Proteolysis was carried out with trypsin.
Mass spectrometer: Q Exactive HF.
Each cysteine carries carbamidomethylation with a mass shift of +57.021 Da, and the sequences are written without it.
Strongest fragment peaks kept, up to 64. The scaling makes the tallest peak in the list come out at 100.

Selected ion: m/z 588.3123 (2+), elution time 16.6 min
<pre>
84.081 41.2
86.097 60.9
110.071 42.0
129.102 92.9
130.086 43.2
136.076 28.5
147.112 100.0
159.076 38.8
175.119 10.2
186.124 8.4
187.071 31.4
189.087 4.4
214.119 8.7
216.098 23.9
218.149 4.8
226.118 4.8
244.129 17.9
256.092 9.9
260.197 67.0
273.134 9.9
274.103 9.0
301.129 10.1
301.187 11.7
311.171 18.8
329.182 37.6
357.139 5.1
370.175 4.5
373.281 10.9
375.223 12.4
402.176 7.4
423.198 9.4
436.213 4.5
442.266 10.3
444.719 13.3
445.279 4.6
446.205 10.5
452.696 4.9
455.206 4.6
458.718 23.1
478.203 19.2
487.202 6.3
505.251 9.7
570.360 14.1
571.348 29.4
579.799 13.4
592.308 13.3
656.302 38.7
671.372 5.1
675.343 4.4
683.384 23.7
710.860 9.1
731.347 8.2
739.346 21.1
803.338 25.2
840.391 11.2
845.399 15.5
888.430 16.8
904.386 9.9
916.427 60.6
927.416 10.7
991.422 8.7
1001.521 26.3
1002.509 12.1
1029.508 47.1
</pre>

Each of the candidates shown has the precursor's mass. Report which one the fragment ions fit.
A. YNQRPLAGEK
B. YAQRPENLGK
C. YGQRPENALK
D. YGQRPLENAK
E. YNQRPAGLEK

C fits best. The b and y ion matches total 2 for A, 3 for B, 10 for C, 5 for D and 2 for E.

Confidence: 99%
Ion assignments: 84.08 is imm(K-NH3); 86.10 is imm(L/I); 129.10 is y1-H2O; 130.09 is y1-NH3; 136.08 is imm(Y); 147.11 is y1; 260.20 is y2; 423.20 is b7²⁺; 445.28 is y4; 458.72 is b8²⁺; 505.25 is b4; 579.80 is precursor-NH3²⁺; 671.37 is y6; 731.35 is b6; 888.43 is a8; 916.43 is b8; 1001.52 is a9; 1029.51 is b9
Further peaks fit a co-eluting peptide: DASTM[Oxidation]GYM[Oxidation]AAK (2+, m/z 589.25): 187.07 is b2; 218.15 is y2; 274.10 is b3; 656.30 is y6; 803.34 is y7; 904.39 is y8; 991.42 is y9